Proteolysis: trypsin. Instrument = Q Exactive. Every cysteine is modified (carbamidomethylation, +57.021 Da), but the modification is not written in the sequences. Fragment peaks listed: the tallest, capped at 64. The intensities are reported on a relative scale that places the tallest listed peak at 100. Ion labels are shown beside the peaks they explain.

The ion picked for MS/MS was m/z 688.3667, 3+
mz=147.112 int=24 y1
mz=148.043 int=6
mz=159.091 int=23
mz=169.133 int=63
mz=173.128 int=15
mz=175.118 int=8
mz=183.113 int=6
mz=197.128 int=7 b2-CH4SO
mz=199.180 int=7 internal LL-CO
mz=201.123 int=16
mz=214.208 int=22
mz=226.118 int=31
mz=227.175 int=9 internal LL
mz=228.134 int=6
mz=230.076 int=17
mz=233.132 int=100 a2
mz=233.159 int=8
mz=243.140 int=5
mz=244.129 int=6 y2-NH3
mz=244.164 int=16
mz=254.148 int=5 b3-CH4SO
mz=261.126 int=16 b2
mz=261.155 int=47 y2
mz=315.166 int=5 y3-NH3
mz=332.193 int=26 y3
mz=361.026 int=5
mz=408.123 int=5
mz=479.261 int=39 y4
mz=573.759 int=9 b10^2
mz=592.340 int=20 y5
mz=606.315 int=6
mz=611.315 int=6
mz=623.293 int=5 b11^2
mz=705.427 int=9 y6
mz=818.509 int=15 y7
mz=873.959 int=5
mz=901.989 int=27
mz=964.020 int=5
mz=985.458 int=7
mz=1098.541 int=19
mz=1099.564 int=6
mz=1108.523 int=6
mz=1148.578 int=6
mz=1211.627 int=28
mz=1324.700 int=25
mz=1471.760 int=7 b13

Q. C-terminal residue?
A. K, lysine.

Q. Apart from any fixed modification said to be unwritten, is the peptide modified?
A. Yes, this peptide carries oxidation on M1.

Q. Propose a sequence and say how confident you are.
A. M[+15.9949]LGEDELRDAVLLIFANK
How sure: 0.99
Could also be: none close

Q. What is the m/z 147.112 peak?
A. m/z: 147.112 | Ion: y1 | Description: the last residue (K), charge 1+

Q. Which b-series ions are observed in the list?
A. b2, b10, b11 and b13.

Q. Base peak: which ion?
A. m/z 233.132 represents a2, namely the first 2 residues (ML), charge 1+, minus CO.